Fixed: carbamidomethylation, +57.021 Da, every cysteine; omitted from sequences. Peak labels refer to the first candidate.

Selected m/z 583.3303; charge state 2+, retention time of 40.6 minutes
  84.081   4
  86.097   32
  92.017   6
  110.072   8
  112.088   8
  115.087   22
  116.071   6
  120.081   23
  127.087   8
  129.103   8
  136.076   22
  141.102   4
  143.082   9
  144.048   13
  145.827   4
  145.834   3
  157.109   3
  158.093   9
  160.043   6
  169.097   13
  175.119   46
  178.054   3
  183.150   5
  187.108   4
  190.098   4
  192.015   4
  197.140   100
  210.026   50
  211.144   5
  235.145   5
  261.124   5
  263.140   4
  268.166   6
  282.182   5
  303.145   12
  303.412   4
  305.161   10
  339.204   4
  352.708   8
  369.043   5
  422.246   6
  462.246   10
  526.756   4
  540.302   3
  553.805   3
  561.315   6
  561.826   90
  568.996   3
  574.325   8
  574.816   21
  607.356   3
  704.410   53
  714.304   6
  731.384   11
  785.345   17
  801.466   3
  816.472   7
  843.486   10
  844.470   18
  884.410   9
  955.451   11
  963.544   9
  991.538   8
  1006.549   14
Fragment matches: 86.097 = immonium L/I, 112.088 = immonium R-NH3, 115.087 = a1+, 120.081 = immonium F, 136.076 = immonium Y, 143.082 = b1+, 157.109 = y1-H2O+, 158.093 = y1-NH3+, 175.119 = y1+, 305.161 = y2-NH3+, 352.708 = y6++, 422.246 = y7-NH3++, 462.246 = b3+, 574.325 = p-H2O++, 574.816 = p-NH3++, 607.356 = y5+, 704.410 = y6+, 731.384 = b6+, 816.472 = a7+, 843.486 = y7-NH3+, 844.470 = b7+, 963.544 = a8+, 991.538 = b8+, 1006.549 = y8-NH3+
Peptide call: (+43.01)-VYRPTALFR (80%)
Observed mass: 1164.646 Da

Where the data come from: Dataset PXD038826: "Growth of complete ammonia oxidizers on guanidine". The sample was obtained from Candidatus Nitrospira inopinata. Protease: trypsin. Tandem mass spectra were obtained on Q Exactive HF by means of HCD fragmentation.